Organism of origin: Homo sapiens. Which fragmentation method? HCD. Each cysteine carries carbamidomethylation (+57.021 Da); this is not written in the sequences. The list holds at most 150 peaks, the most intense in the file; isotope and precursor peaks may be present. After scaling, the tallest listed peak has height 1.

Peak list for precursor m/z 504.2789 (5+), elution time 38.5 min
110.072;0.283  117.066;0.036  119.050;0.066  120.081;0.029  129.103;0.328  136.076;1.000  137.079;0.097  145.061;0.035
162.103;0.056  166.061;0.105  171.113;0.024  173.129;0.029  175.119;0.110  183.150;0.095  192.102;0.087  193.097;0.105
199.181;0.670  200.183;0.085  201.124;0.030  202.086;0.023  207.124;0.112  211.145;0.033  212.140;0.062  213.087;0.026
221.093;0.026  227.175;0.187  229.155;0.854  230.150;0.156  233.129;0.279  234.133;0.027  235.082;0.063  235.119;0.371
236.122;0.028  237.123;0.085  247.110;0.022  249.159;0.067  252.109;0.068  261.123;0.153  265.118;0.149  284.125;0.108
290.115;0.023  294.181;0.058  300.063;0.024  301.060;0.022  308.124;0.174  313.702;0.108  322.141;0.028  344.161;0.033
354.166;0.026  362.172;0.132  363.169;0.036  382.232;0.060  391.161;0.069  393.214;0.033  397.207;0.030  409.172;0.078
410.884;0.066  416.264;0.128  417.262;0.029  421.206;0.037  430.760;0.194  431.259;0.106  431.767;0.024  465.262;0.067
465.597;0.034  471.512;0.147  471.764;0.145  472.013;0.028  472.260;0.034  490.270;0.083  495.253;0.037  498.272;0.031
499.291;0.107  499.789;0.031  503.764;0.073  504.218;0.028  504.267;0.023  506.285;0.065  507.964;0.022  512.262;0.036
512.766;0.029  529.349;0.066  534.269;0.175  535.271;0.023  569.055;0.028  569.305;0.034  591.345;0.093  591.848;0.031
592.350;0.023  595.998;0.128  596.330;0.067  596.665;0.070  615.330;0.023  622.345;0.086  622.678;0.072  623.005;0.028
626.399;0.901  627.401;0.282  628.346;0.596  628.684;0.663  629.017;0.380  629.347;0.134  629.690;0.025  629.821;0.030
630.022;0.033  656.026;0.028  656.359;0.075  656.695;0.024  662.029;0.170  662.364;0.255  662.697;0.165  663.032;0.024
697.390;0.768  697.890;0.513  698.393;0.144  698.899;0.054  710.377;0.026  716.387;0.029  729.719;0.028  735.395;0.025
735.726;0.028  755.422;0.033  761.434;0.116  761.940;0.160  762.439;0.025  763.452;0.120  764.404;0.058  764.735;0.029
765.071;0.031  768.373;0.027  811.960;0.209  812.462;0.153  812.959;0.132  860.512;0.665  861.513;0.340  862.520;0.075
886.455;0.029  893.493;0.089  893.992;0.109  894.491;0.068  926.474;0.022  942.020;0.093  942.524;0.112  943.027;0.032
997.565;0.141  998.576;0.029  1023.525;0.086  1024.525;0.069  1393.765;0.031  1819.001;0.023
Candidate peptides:
1. LLSGYTPYTKPDAIHPHPLLQR, high
Mods: none; Elemental formula: C117H181N31O31; Precursor error: +1.6 ppm; Source protein: Oxidative stress-induced growth inhibitor 1 (OSGIN1, Q9UJX0); Position in protein: 34-55; Measured neutral mass: 2516.358 Da; Order not fixed by the main ion series: P11-D12, A13-I14, L20-Q21
Peaks accounted for: 110.07: imm(H) | 117.07: int(SG-CO) | 136.08: imm(Y) | 137.08: imm(Y) 13C | 145.06: int(SG) | 173.13: int(LS-CO) | 175.12: y(1) | 183.15: int(PL-CO) | 193.10: int(GY-CO) | 199.18: a(2) | 200.18: a(2) 13C | 201.12: int(LS) | 207.12: int(HP-CO) | 211.15: int(PL) | 212.14: int(TK-H2O) | 213.09: int(PD) | 221.09: int(GY) | 227.18: b(2) | 230.15: int(TK) | 233.13: int(PY-CO) | 234.13: int(PY-CO) 13C | 235.12: int(HP) | 236.12: int(HP) 13C | 237.12: int(YT-CO) | 247.11: int(YT-H2O) | 261.12: int(PY) | 265.12: int(YT) | 284.13: int(PDA) | 290.12: int(SGY-H2O) | 308.12: int(SGY) | 313.70: y(5)(2+) | 322.14: int(GYT) | 344.16: int(YTP-H2O) | 362.17: int(YTP) | 382.23: y(6)(2+) | 393.21: int(YTK) | 397.21: int(PDAI) | 409.17: int(SGYT) | 416.26: y(3) | 421.21: int(LSGY) | 430.76: y(7)(2+) | 431.26: y(7)(2+) 13C | 465.26: y(12)(3+) | 465.60: y(12)(3+) 13C | 490.27: int(PYTK) | 499.29: y(8)(2+) | 499.79: y(8)(2+) 13C | 507.96: y(13)(3+) | 529.35: y(4) | 534.27: int(PDAIH) | 535.27: int(PDAIH) 13C | 591.35: y(10)(2+) | 591.85: y(10)(2+) 13C | 592.35: y(10)(2+) 13C2 | 596.00: y(15)(3+) | 596.33: y(15)(3+) 13C | 596.67: y(15)(3+) 13C2 | 626.40: y(5) | 627.40: y(5) 13C | 628.35: y(16)(3+) | 628.68: y(16)(3+) 13C | 629.02: y(16)(3+) 13C2 | 629.35: y(16)(3+) 13C3 | 662.03: y(17)(3+) | 662.36: y(17)(3+) 13C | 662.70: y(17)(3+) 13C2 | 663.03: y(17)(3+) 13C3 | 697.39: y(12)(2+) | 697.89: y(12)(2+) 13C | 698.39: y(12)(2+) 13C2 | 698.90: y(12)(2+) 13C3 | 716.39: y(18)(3+) | 735.40: y(19)(3+) | 735.73: y(19)(3+) 13C | 761.43: y(13)(2+) | 761.94: y(13)(2+) 13C | 762.44: y(13)(2+) 13C2 | 763.45: y(6) | 764.40: y(20)(3+) | 764.74: y(20)(3+) 13C | 765.07: y(20)(3+) 13C2 | 811.96: y(14)(2+) | 812.46: y(14)(2+) 13C | 812.96: y(14)(2+) 13C2 | 860.51: y(7) | 861.51: y(7) 13C | 862.52: y(7) 13C2 | 893.49: y(15)(2+) | 893.99: y(15)(2+) 13C | 894.49: y(15)(2+) 13C2 | 942.02: y(16)(2+) | 942.52: y(16)(2+) 13C | 943.03: y(16)(2+) 13C2 | 997.57: y(8) | 998.58: y(8) 13C | 1393.77: y(12)